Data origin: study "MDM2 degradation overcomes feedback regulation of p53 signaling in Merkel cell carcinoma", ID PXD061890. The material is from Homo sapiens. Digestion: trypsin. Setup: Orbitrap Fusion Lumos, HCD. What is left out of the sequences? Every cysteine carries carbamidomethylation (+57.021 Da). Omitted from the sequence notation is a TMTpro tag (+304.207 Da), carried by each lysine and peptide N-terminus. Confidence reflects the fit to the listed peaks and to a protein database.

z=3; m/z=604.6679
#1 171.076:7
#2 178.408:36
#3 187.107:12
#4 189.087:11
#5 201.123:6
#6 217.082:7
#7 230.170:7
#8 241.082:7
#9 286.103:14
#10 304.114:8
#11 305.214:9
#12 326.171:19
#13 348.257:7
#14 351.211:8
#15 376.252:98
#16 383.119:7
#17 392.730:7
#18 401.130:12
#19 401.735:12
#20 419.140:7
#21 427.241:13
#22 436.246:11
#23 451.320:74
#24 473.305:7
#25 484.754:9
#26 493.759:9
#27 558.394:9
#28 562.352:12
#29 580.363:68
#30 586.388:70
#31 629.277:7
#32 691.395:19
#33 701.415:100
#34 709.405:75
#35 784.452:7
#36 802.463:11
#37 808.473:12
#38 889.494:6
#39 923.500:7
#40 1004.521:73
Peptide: APIDTSDVEEK
ID confidence: confident
Chemical formula: C66[13C]14H132N14[15N]4O28 | Error: +0.5 ppm | Bond coverage: 10 of 10 | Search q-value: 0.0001 | Species: Homo sapiens
Fragment annotation:
| m/z | ion |
|---|---|
| 451.320 | y1 |
| 580.363 | y2 |
| 709.405 | y3 |
| 808.473 | y4 |
| 923.500 | y5 |
| 376.252 | b1 |
| 473.305 | b2 |
| 586.388 | b3 |
| 701.415 | b4 |
| 802.463 | b5 |
| 889.494 | b6 |
| 1004.521 | b7 |
| 562.352 | y2-18 |
| 691.395 | y3-18 |
| 784.452 | b5-18 |
| 348.257 | a1 |
| 558.394 | a3 |
| 171.076 | internal TS-18 |
| 189.087 | internal TS |
| 217.082 | internal DT |
| 286.103 | internal DTS-18 |
| 304.114 | internal DTS |
| 326.171 | internal PID |
| 419.140 | internal DTSD |
| 629.277 | internal PIDTSD |
| 305.214 | tag ion |